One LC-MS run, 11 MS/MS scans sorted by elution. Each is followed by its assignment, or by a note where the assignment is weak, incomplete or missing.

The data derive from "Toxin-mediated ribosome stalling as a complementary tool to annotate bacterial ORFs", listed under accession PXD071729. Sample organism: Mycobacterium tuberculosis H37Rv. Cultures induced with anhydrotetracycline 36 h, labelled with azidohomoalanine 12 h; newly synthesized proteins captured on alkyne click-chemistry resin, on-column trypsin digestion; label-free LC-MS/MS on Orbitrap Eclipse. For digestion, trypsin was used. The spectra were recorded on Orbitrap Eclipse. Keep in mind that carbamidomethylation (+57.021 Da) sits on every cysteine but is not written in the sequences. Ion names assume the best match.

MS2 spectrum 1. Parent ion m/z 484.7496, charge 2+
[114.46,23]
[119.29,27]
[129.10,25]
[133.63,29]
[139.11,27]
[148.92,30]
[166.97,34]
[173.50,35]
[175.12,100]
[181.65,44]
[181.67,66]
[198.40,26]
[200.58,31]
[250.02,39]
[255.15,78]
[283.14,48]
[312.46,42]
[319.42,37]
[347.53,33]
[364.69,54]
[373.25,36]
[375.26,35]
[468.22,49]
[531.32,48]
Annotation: no ion series assigned
Interpretation: unidentified

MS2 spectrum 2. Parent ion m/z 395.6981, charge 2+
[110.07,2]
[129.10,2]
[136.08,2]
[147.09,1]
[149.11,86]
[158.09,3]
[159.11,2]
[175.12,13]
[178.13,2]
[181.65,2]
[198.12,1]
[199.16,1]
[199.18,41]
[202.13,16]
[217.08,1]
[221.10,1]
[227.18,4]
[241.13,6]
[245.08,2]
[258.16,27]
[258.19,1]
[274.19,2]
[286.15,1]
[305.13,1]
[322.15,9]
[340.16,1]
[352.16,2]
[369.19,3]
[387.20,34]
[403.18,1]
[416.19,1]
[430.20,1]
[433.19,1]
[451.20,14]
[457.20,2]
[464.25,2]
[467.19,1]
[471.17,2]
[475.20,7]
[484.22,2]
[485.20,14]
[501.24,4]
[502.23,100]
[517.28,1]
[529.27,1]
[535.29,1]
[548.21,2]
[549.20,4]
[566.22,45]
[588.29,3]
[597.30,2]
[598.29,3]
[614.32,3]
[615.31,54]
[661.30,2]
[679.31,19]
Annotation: no ion series assigned
Interpretation: unassigned

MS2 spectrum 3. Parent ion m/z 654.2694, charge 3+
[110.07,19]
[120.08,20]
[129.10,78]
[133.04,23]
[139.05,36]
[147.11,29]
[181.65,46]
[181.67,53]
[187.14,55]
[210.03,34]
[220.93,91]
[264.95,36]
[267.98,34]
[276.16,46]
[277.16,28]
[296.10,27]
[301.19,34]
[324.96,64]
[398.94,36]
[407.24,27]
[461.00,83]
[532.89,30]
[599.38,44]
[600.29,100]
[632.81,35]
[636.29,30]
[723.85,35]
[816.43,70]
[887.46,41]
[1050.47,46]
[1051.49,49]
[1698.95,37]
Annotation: no ion series assigned
Interpretation: unidentified

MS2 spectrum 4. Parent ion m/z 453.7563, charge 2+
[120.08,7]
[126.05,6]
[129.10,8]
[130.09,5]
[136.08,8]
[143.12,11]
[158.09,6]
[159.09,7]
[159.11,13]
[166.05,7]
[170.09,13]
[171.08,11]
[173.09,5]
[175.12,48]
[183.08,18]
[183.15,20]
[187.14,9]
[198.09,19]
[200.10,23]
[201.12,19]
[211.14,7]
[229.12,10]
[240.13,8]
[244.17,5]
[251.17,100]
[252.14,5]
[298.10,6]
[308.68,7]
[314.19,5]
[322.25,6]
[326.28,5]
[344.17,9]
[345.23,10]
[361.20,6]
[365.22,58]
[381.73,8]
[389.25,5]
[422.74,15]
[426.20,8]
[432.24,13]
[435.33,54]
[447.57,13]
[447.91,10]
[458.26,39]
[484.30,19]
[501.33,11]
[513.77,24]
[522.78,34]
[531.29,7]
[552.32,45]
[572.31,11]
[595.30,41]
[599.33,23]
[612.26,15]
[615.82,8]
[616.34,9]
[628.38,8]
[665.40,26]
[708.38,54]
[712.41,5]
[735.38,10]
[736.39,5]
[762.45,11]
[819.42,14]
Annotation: imm(Y) 136.08, y1-NH3+ 158.09, y1+ 175.12, y6++ 381.73, y3+ 389.25, y4+ 552.32, y5+ 665.40, y6+ 762.45
Interpretation: GSPLYTLR, strong

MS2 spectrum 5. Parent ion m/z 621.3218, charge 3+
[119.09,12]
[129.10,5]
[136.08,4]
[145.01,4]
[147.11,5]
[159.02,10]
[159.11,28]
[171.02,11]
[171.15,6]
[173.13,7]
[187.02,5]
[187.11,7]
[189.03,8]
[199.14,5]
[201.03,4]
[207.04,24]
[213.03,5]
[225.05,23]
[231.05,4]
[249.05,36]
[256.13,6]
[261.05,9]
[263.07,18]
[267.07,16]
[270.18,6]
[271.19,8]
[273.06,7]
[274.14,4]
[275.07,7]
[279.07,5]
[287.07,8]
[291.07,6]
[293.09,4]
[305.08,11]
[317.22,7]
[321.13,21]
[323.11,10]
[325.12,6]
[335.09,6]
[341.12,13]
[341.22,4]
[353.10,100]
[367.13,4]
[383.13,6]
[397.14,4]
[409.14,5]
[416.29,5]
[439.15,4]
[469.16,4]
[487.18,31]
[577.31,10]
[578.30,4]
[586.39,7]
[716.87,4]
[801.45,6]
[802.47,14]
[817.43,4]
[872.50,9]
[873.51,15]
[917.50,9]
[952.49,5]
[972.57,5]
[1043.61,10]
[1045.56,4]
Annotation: no ion series assigned
Interpretation: not identified

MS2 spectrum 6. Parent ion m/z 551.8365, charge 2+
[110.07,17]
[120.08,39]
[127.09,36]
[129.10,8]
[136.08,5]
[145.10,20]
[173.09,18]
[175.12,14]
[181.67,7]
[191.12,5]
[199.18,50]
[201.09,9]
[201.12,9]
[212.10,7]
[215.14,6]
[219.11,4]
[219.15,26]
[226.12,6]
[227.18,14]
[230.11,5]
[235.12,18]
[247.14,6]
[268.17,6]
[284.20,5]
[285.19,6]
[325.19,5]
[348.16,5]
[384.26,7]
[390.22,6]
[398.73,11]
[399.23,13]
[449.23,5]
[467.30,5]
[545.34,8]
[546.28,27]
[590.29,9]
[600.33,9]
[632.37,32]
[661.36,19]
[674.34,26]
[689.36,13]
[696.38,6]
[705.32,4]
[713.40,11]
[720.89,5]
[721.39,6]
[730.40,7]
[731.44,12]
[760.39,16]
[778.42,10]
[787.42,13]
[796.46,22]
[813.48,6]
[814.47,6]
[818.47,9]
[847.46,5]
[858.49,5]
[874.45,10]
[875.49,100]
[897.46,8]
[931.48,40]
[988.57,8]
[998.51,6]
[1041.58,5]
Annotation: no ion series assigned
Interpretation: unknown

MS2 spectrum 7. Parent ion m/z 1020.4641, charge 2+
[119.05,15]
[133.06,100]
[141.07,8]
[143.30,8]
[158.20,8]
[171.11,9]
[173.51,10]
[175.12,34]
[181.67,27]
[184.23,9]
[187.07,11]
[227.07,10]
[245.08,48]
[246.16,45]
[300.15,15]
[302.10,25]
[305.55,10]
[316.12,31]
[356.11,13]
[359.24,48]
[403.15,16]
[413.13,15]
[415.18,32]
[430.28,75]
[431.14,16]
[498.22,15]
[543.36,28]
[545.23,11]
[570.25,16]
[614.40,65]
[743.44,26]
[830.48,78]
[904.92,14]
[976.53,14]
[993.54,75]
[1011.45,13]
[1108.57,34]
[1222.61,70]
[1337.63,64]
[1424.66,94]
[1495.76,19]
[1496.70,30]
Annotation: no ion series assigned
Interpretation: unknown
Some peaks fit a peptide that may have been co-isolated: LGEDEASDNDYSEALALAR, charge 2, m/z 1019.96; its peaks: b2+ 171.11, y1+ 175.12, y2+ 246.16, b3+ 300.15, y3+ 359.24, b4+ 415.18, y4+ 430.28, y5+ 543.36, y6+ 614.40, y7+ 743.44, y8+ 830.48, y9+ 993.54, y11+ 1222.61, y12+ 1337.63, y13+ 1424.66

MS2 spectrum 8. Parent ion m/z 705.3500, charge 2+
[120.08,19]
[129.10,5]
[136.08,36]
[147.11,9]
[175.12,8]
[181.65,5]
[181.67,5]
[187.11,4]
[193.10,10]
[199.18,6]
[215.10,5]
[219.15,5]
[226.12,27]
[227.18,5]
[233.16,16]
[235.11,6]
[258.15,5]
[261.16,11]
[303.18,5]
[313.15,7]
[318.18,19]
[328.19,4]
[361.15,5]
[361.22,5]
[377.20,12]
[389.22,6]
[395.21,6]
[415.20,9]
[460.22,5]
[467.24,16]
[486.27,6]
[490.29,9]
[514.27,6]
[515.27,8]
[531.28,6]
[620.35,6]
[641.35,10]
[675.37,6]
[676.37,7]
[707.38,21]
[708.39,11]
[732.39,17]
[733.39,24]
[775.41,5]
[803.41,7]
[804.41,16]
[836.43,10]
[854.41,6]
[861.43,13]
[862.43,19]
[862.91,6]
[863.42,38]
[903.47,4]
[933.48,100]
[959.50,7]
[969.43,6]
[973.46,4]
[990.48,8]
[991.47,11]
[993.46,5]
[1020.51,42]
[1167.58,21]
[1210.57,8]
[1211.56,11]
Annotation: no ion series assigned
Interpretation: no peptide assigned
Some peaks fit a peptide that may have been co-isolated: LFGAPPGYVGYEEGGQLTEK, charge 3, m/z 704.68; its peaks: y1+ 147.11, b2+ 261.16, b3+ 318.18, y3+ 377.20, b4+ 389.22, b5+ 486.27, y4+ 490.29, y6+ 675.37, y7+ 732.39, b8+ 803.41, y8+ 861.43, b10+ 959.50

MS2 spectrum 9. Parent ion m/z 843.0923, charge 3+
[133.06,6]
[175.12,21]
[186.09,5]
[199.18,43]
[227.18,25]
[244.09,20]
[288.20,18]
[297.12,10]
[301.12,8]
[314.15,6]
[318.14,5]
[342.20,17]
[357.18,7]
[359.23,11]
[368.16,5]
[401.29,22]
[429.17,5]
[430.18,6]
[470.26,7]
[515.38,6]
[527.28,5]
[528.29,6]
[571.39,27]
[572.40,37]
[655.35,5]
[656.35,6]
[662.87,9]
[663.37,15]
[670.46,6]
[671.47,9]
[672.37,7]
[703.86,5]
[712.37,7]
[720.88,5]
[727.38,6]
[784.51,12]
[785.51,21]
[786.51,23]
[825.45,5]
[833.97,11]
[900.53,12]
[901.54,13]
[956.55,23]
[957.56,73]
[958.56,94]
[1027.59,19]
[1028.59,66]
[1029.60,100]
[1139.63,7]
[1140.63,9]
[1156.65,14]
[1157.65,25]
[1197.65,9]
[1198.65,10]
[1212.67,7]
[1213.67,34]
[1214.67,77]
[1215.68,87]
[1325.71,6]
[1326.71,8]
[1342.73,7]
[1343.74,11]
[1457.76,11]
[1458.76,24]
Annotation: no ion series assigned
Interpretation: unknown

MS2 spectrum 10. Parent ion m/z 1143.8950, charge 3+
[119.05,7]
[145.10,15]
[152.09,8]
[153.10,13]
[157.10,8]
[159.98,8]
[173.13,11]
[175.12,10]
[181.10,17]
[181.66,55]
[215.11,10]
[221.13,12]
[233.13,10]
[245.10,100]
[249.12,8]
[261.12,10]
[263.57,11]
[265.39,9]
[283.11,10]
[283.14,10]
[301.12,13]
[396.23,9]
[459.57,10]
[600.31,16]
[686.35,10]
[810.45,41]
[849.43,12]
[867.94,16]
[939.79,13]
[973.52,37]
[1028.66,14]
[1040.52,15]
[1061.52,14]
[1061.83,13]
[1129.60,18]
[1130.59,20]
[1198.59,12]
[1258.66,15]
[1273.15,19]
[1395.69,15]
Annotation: no ion series assigned
Interpretation: not identified

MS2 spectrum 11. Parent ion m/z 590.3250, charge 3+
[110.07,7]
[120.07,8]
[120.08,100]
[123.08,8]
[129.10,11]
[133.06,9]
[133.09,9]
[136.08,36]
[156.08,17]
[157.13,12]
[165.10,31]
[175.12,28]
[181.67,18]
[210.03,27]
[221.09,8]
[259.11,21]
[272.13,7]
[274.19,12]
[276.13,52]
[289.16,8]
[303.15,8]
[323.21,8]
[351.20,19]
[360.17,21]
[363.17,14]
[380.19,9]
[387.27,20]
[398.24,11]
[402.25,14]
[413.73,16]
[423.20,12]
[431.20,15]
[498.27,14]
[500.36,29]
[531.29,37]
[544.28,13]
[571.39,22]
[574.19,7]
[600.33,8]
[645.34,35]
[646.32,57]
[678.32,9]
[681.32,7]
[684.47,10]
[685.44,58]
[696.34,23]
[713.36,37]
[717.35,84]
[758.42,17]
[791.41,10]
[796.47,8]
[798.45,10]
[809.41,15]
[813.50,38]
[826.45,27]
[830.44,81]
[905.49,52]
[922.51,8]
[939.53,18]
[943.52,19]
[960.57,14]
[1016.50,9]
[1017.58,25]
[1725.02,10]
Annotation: no ion series assigned
Interpretation: none found